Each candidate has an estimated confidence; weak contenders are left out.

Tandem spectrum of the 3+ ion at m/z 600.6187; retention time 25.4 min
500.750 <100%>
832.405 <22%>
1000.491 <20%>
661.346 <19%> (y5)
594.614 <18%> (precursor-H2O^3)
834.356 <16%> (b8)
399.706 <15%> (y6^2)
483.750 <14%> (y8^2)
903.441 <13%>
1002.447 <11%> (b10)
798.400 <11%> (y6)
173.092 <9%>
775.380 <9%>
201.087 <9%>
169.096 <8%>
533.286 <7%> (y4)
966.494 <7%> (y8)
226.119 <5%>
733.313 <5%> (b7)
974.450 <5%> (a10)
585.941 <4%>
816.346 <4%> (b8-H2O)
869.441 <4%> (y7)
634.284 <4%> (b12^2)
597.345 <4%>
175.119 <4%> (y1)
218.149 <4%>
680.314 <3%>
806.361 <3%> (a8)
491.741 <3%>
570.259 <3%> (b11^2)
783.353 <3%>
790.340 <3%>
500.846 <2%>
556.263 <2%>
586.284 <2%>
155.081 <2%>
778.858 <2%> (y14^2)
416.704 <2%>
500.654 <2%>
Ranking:
1. SREESSGTPAHQMNLR, probability 99%
Mods: none
Formula: C71H118N26O27S
Explained intensity: 39%
Likely co-fragmented peptide: AEPAGPETTEAK (2+), giving 201.087: b2; 218.149: y2; 775.380: y7; 832.405: y8; 903.441: y9; 1000.491: y10

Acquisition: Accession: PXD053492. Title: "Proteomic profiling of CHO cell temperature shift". Species sampled: Cricetulus griseus. The digesting enzyme was trypsin. Fragmentation was carried out by HCD, with Orbitrap Eclipse as the instrument.